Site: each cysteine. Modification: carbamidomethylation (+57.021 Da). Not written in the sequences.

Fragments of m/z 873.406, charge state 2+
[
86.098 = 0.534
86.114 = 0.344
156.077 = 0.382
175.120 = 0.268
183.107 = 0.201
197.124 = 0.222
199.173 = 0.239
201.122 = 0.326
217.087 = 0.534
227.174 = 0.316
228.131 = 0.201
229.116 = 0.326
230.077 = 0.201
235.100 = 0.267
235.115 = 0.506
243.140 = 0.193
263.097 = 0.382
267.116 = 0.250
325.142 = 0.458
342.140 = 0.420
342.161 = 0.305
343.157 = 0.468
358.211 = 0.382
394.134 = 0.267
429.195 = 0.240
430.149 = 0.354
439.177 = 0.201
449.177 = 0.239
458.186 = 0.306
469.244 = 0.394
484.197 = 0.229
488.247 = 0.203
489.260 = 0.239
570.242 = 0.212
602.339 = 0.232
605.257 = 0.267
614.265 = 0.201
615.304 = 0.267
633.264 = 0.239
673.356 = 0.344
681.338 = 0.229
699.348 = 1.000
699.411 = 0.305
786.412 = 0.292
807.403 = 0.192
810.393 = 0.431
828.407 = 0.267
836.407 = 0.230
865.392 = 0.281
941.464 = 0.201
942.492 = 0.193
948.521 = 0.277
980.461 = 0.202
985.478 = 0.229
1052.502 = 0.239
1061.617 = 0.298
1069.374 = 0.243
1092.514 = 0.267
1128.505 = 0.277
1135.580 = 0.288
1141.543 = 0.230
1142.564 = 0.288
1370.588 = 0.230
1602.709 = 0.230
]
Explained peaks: 86.098 (imm. L/I) | 156.077 (y1+) | 263.097 (b2+) | 342.161 (y2+) | 605.257 (b5+) | 699.348 (y5+) | 810.393 (y6-H2O+) | 828.407 (y6+) | 1052.502 (y8-H2O+)
Candidate: FDLNDAEIEPFLWH
Posterior probability: 55%
Precursor neutral mass: 1744.797 Da

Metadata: Experimental condition: organism: Helicobacter pylori. Digest: trypsin.